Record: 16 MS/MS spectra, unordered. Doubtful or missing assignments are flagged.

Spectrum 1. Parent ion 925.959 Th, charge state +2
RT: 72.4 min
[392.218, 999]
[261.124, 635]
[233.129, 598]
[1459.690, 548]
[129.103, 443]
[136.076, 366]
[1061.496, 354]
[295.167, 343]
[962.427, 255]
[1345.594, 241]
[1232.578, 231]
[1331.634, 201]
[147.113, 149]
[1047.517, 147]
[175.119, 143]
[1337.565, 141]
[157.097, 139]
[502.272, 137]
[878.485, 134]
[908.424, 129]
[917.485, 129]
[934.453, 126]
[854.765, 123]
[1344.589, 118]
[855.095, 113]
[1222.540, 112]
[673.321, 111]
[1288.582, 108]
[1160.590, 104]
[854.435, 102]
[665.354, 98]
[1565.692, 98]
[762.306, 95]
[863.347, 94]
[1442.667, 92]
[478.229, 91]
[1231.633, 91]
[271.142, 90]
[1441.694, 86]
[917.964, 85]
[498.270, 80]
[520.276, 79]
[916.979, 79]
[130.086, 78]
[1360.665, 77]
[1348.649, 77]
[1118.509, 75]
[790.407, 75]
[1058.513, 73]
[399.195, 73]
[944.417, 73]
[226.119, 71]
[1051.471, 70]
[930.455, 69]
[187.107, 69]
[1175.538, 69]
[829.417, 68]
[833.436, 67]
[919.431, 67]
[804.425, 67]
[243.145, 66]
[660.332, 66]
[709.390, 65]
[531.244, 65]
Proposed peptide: KDASEGC[Propionamide]TVVGGGVQPYL - 0.70; alternatively another sequence or form - 0.30
Fragment annotation: 129.103: internal VG-CO; 136.076: immonium Y; 157.097: internal VG; 226.119: b2-H2O; 233.129: internal PY-CO; 261.124: internal PY; 271.142: internal VGGG; 295.167: y2; 392.218: y3; 520.276: y4; 531.244: b5; 762.306: b7; 790.407: y8; 863.347: b8; 944.417: b9-H2O; 962.427: b9; 1061.496: b10; 1118.509: b11; 1175.538: b12; 1232.578: b13; 1331.634: b14; 1441.694: b15-H2O; 1442.667: b15-NH3; 1459.690: b15

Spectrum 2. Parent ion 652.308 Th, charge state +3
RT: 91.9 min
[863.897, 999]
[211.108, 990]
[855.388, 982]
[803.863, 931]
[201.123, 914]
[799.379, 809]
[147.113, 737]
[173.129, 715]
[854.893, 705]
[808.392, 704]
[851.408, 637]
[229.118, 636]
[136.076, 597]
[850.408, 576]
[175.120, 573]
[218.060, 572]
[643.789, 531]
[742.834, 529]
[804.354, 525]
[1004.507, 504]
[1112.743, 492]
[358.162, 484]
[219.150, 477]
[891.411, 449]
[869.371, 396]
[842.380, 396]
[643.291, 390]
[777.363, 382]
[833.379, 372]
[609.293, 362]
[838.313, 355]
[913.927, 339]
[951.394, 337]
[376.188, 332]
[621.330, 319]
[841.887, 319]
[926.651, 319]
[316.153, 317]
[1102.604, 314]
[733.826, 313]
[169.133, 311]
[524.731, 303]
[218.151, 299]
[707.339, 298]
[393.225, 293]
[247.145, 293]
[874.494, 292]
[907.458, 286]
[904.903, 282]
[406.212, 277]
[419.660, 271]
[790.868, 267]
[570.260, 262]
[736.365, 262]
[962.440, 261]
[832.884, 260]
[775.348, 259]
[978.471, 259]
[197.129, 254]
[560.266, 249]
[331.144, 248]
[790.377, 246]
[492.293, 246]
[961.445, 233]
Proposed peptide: S[Phospho]VELEEALPVTTAEGMAK - 0.55; alternatively another sequence or form - 0.45
Fragment annotation: 147.113: y1; 201.123: y2-NH3; 218.151: y2; 406.212: y4; 707.339: y7; 790.377: y8-H2O; 808.392: y8; 838.313: b7; 907.458: y9; 1004.507: y10

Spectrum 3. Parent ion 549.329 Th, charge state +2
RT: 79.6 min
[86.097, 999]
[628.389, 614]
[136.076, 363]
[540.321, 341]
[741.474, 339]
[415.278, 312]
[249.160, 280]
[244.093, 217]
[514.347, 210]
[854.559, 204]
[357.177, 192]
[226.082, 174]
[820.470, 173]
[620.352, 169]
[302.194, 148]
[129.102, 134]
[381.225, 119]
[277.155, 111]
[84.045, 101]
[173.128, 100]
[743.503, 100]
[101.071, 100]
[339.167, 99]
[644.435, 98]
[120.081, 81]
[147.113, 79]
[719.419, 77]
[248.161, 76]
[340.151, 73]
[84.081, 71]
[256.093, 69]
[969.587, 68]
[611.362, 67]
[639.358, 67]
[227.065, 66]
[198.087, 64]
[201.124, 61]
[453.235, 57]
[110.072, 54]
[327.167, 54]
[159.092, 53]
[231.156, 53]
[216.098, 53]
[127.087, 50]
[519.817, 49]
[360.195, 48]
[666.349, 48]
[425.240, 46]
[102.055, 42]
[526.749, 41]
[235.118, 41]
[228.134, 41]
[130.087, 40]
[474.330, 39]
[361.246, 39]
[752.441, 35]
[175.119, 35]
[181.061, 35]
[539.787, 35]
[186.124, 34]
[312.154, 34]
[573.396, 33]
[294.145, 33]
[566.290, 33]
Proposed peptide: S[Dehydrated]EGVVAVLLTK - 0.40; alternatively SE[Dehydrated]GVVAVLLTK - 0.35; alternatively another sequence or form - 0.25
Fragment annotation (top candidate): 84.045: immonium E-H2O; 84.081: immonium K-NH3; 86.097: immonium L/I; 102.055: immonium E; 129.102: y1-H2O; 130.087: y1-NH3; 147.113: y1; 181.061: b2-H2O; 248.161: y2; 256.093: b3; 361.246: y3; 474.330: y4; 573.396: y5; 644.435: y6; 743.503: y7

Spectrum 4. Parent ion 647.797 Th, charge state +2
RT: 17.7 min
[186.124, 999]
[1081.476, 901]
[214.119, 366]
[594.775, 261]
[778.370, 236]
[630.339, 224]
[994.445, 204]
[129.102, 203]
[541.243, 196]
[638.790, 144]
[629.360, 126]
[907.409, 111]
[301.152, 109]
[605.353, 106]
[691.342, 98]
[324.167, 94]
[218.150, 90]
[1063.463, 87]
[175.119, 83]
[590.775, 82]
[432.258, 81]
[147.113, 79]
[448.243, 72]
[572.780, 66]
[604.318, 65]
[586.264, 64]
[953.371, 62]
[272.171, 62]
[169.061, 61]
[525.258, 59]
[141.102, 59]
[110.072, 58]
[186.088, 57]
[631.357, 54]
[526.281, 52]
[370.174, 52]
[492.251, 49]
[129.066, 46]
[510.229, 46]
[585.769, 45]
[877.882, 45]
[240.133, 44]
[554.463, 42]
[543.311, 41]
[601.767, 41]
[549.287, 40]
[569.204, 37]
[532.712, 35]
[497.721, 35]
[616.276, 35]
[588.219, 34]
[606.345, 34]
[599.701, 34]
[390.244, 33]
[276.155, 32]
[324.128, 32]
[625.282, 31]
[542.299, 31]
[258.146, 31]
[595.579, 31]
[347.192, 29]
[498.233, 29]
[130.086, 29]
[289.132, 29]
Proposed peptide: [Carbamidomethyl]-GVSSESSGDREK - 0.75; alternatively another sequence or form - 0.25
Fragment annotation: 129.102: y1-H2O; 130.086: y1-NH3; 147.113: y1; 186.124: a2; 214.119: b2; 258.146: y2-H2O; 276.155: y2; 301.152: b3; 370.174: b4-H2O; 432.258: y3; 497.721: y9^2; 510.229: b10^2; 541.243: y10^2; 590.775: y11^2; 638.790: prec-H2O^2; 691.342: y6; 778.370: y7; 907.409: y8; 994.445: y9; 1063.463: y10-H2O; 1081.476: y10

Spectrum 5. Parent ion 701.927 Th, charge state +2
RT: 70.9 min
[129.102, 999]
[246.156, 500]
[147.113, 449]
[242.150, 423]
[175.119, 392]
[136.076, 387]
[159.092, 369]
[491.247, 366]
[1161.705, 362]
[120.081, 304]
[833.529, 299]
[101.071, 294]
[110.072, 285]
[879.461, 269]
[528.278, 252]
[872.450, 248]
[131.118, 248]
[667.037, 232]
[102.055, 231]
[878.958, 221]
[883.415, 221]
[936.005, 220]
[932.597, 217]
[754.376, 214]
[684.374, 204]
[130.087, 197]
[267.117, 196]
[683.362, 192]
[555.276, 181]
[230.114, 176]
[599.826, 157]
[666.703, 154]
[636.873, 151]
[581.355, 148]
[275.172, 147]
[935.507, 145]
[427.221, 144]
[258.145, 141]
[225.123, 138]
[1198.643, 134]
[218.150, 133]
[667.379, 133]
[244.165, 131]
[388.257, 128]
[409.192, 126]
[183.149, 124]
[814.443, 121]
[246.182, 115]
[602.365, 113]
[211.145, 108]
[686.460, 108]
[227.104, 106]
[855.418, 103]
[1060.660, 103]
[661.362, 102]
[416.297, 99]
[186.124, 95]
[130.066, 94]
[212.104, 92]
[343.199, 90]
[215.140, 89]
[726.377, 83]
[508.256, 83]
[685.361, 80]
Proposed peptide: LQTQVFK[Carbamidomethyl]LGLAK - 0.70; alternatively another sequence or form - 0.30
Fragment annotation: 101.071: immonium Q; 120.081: immonium F; 129.102: y1-H2O; 130.087: y1-NH3; 147.113: y1; 218.150: y2; 225.123: b2-NH3; 242.150: b2; 343.199: b3; 388.257: y4; 581.355: y10^2; 636.873: y11-NH3^2; 686.460: y6; 833.529: y7; 932.597: y8; 1060.660: y9; 1161.705: y10

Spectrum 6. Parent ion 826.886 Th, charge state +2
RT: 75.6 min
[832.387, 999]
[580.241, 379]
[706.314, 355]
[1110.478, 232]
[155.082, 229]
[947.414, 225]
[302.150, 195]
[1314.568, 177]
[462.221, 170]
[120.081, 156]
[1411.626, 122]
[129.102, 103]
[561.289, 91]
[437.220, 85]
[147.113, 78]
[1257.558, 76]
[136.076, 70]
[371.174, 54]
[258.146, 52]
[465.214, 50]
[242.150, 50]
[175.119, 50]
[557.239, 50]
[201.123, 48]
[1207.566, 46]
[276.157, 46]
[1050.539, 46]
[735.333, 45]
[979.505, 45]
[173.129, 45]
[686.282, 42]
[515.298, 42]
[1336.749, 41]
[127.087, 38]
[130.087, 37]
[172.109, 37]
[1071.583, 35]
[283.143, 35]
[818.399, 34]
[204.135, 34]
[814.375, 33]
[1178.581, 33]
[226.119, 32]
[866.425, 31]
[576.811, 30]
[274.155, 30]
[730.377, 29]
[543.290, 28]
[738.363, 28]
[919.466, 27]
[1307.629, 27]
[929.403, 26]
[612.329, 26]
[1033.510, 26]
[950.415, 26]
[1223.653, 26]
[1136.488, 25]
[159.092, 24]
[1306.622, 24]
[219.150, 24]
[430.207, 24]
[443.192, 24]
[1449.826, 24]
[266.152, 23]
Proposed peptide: AGLPGFYDPC[Propionamide]VGEEK - 0.90
Theoretical neutral mass: 1651.7552 Da; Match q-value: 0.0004; Taxon: Homo sapiens; Residues whose order the peaks leave open: A1-L3, G12-E13
Fragment annotation: 120.081: immonium F; 127.087: internal PG-CO; 129.102: y1-H2O; 130.087: y1-NH3; 136.076: immonium Y; 147.113: y1; 155.082: internal PG; 242.150: b3; 258.146: y2-H2O; 276.157: y2; 302.150: internal PGF; 371.174: internal PC[Propionamide]V; 462.221: y4; 465.214: internal PGFY; 515.298: a6; 543.290: b6; 557.239: internal PC[Propionamide]VGE; 561.289: y5; 580.241: internal PGFYD; 686.282: internal PC[Propionamide]VGEE; 706.314: y12^2; 735.333: y6; 814.375: y7-H2O; 832.387: y7; 929.403: y8-H2O; 947.414: y8; 1110.478: y9; 1257.558: y10; 1314.568: y11; 1411.626: y12

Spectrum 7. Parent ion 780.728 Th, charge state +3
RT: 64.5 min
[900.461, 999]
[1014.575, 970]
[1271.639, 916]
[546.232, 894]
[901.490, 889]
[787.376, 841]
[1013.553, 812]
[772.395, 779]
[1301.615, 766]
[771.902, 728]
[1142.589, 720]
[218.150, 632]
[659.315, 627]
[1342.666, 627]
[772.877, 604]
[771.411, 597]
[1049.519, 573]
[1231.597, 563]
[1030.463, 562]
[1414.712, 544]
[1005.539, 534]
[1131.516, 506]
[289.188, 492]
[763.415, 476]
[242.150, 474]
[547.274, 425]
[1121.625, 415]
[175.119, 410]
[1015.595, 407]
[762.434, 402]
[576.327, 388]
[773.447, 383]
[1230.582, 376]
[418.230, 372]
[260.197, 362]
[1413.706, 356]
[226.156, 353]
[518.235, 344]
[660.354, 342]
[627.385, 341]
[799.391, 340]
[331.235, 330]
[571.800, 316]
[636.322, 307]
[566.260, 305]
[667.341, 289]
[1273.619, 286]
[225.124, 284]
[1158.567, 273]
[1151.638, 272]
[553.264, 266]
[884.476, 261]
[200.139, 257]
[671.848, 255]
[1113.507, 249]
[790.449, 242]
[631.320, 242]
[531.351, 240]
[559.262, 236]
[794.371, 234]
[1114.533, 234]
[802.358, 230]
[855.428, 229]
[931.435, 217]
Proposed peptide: LQSTAELTSHLNIHNEEFQK at M+1 - 0.90
Theoretical neutral mass: 2338.1553 Da; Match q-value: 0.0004; Taxon: Homo sapiens; Residues whose order the peaks leave open: L1-Q2, S3-E6, L7-H10, N12-I13, N15-K20
Fragment annotation: 225.124: b2-NH3; 242.150: b2; 636.322: y10^2; 794.371: y6; 855.428: y14^2; 931.435: y7; 1049.519: y18^2; 1158.567: y9; 1271.639: y10

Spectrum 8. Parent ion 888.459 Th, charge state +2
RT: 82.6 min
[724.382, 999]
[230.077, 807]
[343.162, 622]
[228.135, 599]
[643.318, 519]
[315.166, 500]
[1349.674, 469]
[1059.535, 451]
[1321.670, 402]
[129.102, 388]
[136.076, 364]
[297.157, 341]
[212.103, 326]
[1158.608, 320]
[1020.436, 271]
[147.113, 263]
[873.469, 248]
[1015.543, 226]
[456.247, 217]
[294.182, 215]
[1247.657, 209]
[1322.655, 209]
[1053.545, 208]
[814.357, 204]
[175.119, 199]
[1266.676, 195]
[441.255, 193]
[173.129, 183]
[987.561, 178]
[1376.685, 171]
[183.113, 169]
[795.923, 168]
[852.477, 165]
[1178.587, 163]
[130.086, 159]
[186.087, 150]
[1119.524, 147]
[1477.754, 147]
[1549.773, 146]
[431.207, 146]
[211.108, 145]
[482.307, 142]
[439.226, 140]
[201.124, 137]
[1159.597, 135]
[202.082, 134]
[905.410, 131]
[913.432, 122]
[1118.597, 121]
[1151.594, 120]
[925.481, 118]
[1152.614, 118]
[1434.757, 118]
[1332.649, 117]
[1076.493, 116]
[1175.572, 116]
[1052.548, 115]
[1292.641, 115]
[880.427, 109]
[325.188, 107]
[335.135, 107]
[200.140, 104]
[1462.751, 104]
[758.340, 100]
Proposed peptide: GQPNLNVQMEYLLQ[Deamidated]K - 0.30; alternatively another sequence or form - 0.70
Fragment annotation: 129.102: y1-H2O; 130.086: y1-NH3; 136.076: immonium Y; 147.113: y1; 186.087: b2; 795.923: y13^2; 925.481: y7; 1053.545: y8; 1152.614: y9; 1266.676: y10

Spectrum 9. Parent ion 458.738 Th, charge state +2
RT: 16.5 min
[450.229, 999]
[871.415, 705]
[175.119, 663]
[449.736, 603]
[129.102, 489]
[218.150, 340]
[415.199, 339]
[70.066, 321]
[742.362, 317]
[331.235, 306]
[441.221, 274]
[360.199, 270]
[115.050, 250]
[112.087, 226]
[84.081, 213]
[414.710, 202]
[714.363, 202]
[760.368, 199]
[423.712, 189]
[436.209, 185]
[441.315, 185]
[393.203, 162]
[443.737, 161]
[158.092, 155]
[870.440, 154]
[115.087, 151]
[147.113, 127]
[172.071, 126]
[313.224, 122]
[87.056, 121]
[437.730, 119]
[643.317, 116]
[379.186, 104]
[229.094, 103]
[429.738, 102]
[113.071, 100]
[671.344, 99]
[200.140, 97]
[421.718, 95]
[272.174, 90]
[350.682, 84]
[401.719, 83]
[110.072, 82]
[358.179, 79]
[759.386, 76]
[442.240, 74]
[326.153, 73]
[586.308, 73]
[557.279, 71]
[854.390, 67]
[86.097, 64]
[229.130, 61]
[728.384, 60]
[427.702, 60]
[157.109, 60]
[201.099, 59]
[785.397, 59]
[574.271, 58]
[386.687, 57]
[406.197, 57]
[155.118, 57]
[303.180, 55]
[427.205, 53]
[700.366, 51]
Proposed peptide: GGGGGSR[Dimethyl]GGAR - 0.65; alternatively another sequence or form - 0.35
Fragment annotation: 87.056: a2; 112.087: immonium R-NH3; 115.050: b2; 157.109: y1-H2O; 158.092: y1-NH3; 172.071: b3; 175.119: y1; 201.099: a4; 229.094: b4; 229.130: y2-NH3; 303.180: y3; 360.199: y4; 393.203: y9-NH3^2; 401.719: y9^2; 421.718: y10-NH3^2; 449.736: prec-H2O^2; 450.229: prec-NH3^2; 557.279: b7; 714.363: a10; 728.384: y8-NH3; 742.362: b10; 785.397: y9-NH3

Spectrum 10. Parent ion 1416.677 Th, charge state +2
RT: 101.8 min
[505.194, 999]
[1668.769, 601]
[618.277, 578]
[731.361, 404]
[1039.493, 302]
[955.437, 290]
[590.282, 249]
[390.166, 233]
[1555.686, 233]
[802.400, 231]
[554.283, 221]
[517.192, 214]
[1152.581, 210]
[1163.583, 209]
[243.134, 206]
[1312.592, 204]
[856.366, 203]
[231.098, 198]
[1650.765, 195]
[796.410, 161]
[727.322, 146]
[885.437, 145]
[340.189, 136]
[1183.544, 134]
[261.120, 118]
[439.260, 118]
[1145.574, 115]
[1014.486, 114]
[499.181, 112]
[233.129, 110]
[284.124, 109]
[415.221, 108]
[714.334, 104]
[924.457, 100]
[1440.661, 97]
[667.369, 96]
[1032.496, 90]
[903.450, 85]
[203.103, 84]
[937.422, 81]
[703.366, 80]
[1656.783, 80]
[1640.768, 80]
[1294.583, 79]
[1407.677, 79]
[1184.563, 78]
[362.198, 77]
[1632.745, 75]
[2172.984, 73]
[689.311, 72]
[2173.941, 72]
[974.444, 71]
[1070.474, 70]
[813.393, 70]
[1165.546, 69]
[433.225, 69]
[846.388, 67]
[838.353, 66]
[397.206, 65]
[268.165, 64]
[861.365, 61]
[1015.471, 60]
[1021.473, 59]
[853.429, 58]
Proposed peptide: GDSAGEPLEVDLEGADIPYEDIIATEI at M+1 - 0.99
Theoretical neutral mass: 2830.3284 Da; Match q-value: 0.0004; Taxon: Homo sapiens; Residues whose order the peaks leave open: G1-E6, P7-L8, G14-A15, P18-Y19, E20-D21, T25-I27
Fragment annotation: 243.134: y2-H2O; 284.124: internal GEP; 340.189: internal EPL; 362.198: y3; 390.166: internal PYE; 397.206: internal GEPL; 415.221: y4-H2O; 433.225: y4; 499.181: b6-H2O; 505.194: internal PYED; 517.192: b6; 554.283: internal PLEVD; 618.277: internal PYEDI; 667.369: internal PLEVDL; 727.322: b8; 731.361: internal PYEDII; 838.353: b9-H2O; 856.366: b9; 903.450: y8; 937.422: b10-H2O; 955.437: b10; 1070.474: b11; 1145.574: y10-H2O; 1163.583: y10; 1165.546: b12-H2O; 1183.544: b12; 1294.583: b13-H2O; 1312.592: b13; 1407.677: prec-NH3^2; 1440.661: b15; 1555.686: b16; 1640.768: a17; 1650.765: b17-H2O; 1668.769: b17; 2172.984: b21

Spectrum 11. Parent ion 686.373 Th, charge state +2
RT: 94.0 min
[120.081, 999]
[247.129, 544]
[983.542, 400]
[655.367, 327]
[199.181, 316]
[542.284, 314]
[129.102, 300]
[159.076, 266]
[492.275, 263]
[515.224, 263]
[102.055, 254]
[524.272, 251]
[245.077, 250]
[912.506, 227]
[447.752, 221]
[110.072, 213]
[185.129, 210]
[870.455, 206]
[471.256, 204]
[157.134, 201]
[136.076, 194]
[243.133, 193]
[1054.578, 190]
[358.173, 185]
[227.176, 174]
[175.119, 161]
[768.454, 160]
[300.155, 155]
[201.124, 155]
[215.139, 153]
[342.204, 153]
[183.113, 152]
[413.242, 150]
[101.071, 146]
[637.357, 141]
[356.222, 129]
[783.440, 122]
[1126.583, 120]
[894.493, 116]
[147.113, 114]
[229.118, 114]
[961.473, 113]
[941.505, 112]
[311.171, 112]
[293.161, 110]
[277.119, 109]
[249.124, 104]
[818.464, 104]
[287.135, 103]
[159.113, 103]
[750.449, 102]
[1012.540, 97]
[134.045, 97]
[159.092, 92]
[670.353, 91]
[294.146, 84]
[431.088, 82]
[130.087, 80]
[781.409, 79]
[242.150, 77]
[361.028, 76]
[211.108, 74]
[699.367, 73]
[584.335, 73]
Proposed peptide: [Carbamidomethyl]-ELIEIISGAAALD - 0.35; alternatively E[Carbamidomethyl]LIEIISGAAALD - 0.15; alternatively ELIE[Carbamidomethyl]IISGAAALD - 0.15; alternatively another sequence or form - 0.35
Fragment annotation (top candidate): 102.055: immonium E; 134.045: y1; 159.076: a1; 229.118: y2-H2O; 247.129: y2; 287.135: internal SGAA; 300.155: b2; 413.242: b3; 524.272: b4-H2O; 542.284: b4; 637.357: b5-H2O; 655.367: b5; 699.367: y8-H2O; 768.454: b6; 894.493: b8-H2O; 912.506: b8; 983.542: b9; 1054.578: b10

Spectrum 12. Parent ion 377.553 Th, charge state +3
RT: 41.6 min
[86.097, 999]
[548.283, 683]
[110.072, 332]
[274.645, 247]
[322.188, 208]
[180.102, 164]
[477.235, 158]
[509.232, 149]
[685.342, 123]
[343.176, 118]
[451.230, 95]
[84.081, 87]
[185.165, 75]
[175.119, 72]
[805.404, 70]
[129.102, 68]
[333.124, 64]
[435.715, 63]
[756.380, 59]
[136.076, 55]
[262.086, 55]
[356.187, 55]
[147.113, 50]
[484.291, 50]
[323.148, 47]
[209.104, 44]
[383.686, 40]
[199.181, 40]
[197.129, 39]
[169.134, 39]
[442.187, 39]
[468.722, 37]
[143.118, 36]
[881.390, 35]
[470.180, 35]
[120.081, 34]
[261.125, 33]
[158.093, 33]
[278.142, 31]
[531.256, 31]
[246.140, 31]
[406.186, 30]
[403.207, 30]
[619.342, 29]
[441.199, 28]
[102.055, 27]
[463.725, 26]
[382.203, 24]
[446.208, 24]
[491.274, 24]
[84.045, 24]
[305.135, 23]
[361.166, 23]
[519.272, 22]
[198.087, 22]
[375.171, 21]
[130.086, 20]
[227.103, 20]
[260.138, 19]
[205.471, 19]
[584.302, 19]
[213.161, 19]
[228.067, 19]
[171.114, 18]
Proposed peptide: VLLGETGKE[Carbamidomethyl]K - 0.20; alternatively VLLGETGK[Carbamidomethyl]EK - 0.15; alternatively another sequence or form - 0.65
Fragment annotation (top candidate): 84.045: immonium E-H2O; 84.081: immonium K-NH3; 86.097: immonium L/I; 102.055: immonium E; 129.102: y1-H2O; 130.086: y1-NH3; 147.113: y1; 185.165: a2; 213.161: b2; 403.207: y7^2; 451.230: y8-NH3^2; 619.342: y5; 805.404: y7

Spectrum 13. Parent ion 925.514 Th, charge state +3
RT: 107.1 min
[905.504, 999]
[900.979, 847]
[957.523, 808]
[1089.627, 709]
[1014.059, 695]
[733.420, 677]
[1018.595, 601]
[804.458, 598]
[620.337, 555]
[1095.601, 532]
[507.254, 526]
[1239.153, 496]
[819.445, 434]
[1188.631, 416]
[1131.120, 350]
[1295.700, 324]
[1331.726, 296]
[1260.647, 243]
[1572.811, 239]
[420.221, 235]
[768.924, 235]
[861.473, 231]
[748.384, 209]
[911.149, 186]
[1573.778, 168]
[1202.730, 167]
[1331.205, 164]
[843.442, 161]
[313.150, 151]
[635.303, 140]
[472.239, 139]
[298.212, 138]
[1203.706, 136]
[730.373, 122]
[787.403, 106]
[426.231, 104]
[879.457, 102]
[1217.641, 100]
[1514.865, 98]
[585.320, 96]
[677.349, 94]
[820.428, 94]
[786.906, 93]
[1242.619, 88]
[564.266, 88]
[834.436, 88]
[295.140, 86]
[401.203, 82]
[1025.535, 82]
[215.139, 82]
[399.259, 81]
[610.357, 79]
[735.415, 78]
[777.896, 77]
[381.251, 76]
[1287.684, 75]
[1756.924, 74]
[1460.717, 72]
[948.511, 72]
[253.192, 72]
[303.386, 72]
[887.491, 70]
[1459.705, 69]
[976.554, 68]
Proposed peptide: not identified

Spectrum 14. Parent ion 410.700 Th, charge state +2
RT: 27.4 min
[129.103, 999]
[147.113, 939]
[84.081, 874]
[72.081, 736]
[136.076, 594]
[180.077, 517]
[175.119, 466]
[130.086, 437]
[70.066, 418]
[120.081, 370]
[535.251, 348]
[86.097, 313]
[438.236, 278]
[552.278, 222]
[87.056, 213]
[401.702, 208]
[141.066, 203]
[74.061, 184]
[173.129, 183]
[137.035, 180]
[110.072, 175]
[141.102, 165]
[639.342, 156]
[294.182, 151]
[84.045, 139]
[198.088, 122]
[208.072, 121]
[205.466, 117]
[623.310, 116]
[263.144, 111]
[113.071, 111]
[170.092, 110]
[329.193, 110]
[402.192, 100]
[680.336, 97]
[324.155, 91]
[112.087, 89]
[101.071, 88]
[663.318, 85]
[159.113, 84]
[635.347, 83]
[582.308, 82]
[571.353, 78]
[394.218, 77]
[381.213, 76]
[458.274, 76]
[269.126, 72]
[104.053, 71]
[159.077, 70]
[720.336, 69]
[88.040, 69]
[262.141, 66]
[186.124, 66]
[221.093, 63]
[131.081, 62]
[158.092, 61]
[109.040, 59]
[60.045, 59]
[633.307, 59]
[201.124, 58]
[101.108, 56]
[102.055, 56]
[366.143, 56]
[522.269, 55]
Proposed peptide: GT[Dehydrated]GANGSFK - 0.85; alternatively another sequence or form - 0.15
Theoretical neutral mass: 819.3875 Da; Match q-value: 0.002; Taxon: Homo sapiens; Residues whose order the peaks leave open: G1-T2
Fragment annotation: 60.045: immonium S; 84.081: immonium K-NH3; 87.056: immonium N; 101.108: immonium K; 113.071: a2; 120.081: immonium F; 129.103: y1-H2O; 130.086: y1-NH3; 141.066: b2; 147.113: y1; 170.092: a3; 180.077: b3-H2O; 198.088: b3; 269.126: b4; 294.182: y2; 366.143: b5-NH3; 381.213: y3; 402.192: prec-NH3^2; 438.236: y4; 535.251: y5-NH3; 552.278: y5; 623.310: y6; 680.336: y7

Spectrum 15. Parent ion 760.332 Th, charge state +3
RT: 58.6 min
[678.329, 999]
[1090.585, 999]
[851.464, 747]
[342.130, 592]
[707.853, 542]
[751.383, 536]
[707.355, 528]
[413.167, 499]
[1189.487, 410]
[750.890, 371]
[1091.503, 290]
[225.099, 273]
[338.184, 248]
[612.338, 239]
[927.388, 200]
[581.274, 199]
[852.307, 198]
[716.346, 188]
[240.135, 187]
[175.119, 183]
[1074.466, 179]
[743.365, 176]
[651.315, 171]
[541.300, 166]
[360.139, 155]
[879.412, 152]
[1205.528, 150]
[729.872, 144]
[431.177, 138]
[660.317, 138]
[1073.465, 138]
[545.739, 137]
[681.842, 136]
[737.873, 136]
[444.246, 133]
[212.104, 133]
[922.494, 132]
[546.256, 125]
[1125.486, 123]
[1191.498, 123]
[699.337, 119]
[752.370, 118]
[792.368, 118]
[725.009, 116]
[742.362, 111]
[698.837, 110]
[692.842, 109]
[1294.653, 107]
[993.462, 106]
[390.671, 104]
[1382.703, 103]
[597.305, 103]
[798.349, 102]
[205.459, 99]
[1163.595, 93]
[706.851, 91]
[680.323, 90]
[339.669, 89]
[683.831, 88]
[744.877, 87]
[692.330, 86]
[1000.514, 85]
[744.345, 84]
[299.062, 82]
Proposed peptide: HSIPSEM[Oxidation]EFDPNSNPPC[Propionamide]YK - 0.70; alternatively another sequence or form - 0.30
Fragment annotation: 225.099: b2; 338.184: b3; 339.669: y5^2; 390.671: b7-H2O^2; 581.274: y4; 651.315: b6; 678.329: y5; 792.368: y6; 798.349: b7; 879.412: y7; 927.388: b8; 993.462: y8; 1073.465: y9-NH3; 1074.466: b9; 1125.486: b10-CH4SO; 1189.487: b10; 1205.528: y10

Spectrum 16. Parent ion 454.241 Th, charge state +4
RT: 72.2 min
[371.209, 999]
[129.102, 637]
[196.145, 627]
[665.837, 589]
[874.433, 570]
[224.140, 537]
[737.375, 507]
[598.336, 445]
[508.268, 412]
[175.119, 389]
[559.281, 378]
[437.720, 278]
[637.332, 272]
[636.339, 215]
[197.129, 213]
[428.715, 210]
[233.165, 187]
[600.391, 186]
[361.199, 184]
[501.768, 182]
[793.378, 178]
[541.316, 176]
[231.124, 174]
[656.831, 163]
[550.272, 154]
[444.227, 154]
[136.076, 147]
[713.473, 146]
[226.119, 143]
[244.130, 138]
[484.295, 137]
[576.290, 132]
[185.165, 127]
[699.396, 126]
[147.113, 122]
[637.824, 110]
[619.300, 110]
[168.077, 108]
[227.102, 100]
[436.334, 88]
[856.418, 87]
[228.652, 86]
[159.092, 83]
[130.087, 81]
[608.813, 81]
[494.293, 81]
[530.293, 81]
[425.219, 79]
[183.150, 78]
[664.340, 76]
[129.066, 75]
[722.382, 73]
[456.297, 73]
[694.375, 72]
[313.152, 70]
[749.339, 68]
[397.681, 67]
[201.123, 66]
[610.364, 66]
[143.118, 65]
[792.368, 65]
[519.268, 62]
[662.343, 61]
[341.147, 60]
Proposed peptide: not identified

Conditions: The sample is from Homo sapiens. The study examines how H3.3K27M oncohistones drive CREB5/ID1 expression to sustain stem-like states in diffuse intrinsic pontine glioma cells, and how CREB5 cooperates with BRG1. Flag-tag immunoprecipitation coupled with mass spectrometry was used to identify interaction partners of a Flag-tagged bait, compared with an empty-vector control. Whole-cell lysates of DIPG cells immunoprecipitated with anti-Flag affinity gel, eluates run on SDS-PAGE, Coomassie-stained bands excised, in-gel digested and analysed by LC-MS/MS on a Q Exactive HF; database search against human UniProt at 1% FDR. Digestion enzyme: trypsin. Instrument: Q Exactive HF, HCD.